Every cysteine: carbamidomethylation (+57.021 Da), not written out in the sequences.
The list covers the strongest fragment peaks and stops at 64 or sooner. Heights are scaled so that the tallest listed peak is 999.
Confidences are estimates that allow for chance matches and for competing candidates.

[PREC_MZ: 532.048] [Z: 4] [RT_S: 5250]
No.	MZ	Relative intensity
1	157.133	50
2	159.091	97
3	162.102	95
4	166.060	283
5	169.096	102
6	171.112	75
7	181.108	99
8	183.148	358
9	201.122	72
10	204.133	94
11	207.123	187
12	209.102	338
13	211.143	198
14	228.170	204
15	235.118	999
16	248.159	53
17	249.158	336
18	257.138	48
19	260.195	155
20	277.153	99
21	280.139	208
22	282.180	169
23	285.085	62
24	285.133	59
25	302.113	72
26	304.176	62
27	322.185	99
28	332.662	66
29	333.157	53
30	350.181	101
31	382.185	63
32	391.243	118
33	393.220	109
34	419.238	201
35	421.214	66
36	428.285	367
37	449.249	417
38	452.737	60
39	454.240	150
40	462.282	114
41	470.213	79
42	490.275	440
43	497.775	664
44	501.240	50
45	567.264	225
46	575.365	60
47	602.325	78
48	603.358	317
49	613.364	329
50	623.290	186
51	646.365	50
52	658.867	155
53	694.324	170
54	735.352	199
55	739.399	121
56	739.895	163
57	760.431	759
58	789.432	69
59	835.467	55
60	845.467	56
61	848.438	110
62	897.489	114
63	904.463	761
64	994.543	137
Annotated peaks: 260.195 -> y2; 428.285 -> y4; 613.364 -> y6; 760.431 -> y7; 897.489 -> y8; 449.249 -> y8++; 994.543 -> y9; 497.775 -> y9++; 228.170 -> b2; 211.143 -> b2-NH3; 280.139 -> int(AHA); 282.180 -> int(PIA); 322.185 -> int(IAH); 382.185 -> int(PHF); 393.220 -> int(IAHA); 419.238 -> int(PIAH); 470.213 -> int(HFGQ); 490.275 -> int(PIAHA); 567.264 -> int(PHFGQ); 603.358 -> int(PIAHAI); 159.091 -> immonium W
Shortlist:
1) VKPIAHAIWDPHFGQPAIK [90%]
Elemental formula: C102H153N27O23
Monoisotopic mass: 2124.1633 Da
Bonds covered: 7 of 18
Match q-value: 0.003
Neutral mass: 2124.163 Da

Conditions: The peptides come from proteins digested with trypsin. The instrument was Q Exactive.